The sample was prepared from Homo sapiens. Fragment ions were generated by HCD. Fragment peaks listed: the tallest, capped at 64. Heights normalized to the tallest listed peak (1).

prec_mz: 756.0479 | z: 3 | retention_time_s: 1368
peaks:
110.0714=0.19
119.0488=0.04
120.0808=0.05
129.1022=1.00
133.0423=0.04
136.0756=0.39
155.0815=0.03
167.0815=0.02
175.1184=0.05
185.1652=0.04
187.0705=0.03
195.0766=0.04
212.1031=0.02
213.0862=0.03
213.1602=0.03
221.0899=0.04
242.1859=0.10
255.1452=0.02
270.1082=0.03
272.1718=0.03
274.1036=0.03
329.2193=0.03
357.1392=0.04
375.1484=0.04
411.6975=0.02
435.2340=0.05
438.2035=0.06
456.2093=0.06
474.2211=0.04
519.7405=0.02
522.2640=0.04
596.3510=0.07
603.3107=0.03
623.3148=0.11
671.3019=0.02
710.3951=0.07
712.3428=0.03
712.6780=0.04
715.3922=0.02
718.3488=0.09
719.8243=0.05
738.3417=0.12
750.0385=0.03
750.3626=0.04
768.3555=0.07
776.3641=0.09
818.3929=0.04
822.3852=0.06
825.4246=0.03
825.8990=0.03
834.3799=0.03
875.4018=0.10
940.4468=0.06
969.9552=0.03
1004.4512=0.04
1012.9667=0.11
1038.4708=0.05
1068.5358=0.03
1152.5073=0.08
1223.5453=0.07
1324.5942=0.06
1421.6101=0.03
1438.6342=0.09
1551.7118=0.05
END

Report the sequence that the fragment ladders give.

Precursor record: m/z 756.0479 | charge 3+ | neutral mass 2265.122 Da.

y-ion ladder, read starting at the C-terminus, from H2O plus a proton (19.018):
y1 175.1184: +156.1006 = R
y3 435.2340: +260.1156 = perhaps L/I + M(+15.99), or P + Y (order unknown)
y4 522.2640: +87.0300 = S
y5 623.3148: +101.0508 = T
y6 738.3417: +115.0269 = D
y7 875.4018: +137.0601 = H
y8 1038.4708: +163.0690 = Y
y9 1152.5073: +114.0365 = N
y10 1223.5453: +71.0380 = A
y11 1324.5942: +101.0489 = T
y12 1438.6342: +114.0400 = N
y13 1551.7118: +113.0776 = L/I
Subtract the last y ion from the whole peptide (MH+): 714.42 = an unresolved gap

Series: b; read from: N-terminus; start: a proton (1.007):
b2 242.1859: +241.1786 = perhaps K + L/I (order unknown)
b3 329.2193: +87.0334 = S
b ion 715.3922: +386.1729 = an unresolved gap

Partial sequence: <241.1786>S<386.1729>LNTANYHDTS<260.1156>R. L stands for leucine or isoleucine, which have the same mass.

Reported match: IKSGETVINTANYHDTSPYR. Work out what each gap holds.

241.1786: IK, 241.179 by calculation
386.1729: GETV, 386.180 by calculation
260.1156: PY, 260.116 by calculation
Peptide mass: 2265.103 Da (calculated).

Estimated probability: 90%
Interpreted peaks: 136.0756 is imm(Y), 110.0714 is imm(H), 738.3417 is y6, 1012.9667 is y18^2, 623.3148 is y5, 242.1859 is b2, 875.4018 is y7, 1438.6342 is y12, 776.3641 is y13^2, 718.3488 is y19^3, 1152.5073 is y9, 1223.5453 is y10, 438.2035 is y7^2, 1324.5942 is y11, 719.8243 is y12^2, 1551.7118 is y13, 175.1184 is y1, 435.2340 is y3, 1038.4708 is y8, 185.1652 is int(VI-CO), 750.3626 is precursor-NH3^3, 1004.4512 is y18-NH3^2, 375.1484 is int(SGET), 522.2640 is y4, 187.0705 is int(GE), 329.2193 is b3, 274.1036 is int(SGE), 825.8990 is y14^2, 750.0385 is precursor-H2O^3, 213.1602 is int(VI), 1421.6101 is y12-NH3, 715.3922 is b7, 519.7405 is y8^2